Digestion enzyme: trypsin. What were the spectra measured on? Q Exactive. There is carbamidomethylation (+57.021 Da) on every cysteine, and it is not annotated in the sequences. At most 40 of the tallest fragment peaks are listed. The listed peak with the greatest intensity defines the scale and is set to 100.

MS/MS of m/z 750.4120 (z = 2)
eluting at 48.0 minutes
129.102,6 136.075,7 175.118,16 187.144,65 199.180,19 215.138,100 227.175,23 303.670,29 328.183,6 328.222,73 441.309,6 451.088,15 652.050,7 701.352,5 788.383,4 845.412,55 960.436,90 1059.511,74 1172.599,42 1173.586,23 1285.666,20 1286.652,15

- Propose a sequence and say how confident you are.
  #1 TLLLVDGSSYLYR (confidence 0.99)

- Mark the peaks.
  - 215.138: b2+
- 960.436: y8+
- 1059.511: y9+
- 328.222: b3+
- 187.144: a2+
- 845.412: y7+
- 1172.599: y10+
- 227.175: int. LL
- 1285.666: y11+
- 199.180: int. LL-CO
- 175.118: y1+
- 136.075: imm(Y)
- 328.183: int. LVD
- 441.309: b4+
- 701.352: y5+
- 788.383: y6+

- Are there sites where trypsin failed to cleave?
  No.

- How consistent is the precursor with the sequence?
  A theoretical m/z of 750.4088 puts the error at +4.2 ppm.

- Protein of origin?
  DNA polymerase I (polA, A0AAQ0FBF8, Burkholderia cepacia), residues 11 to 23 (not unique: other genes encoding it, 1).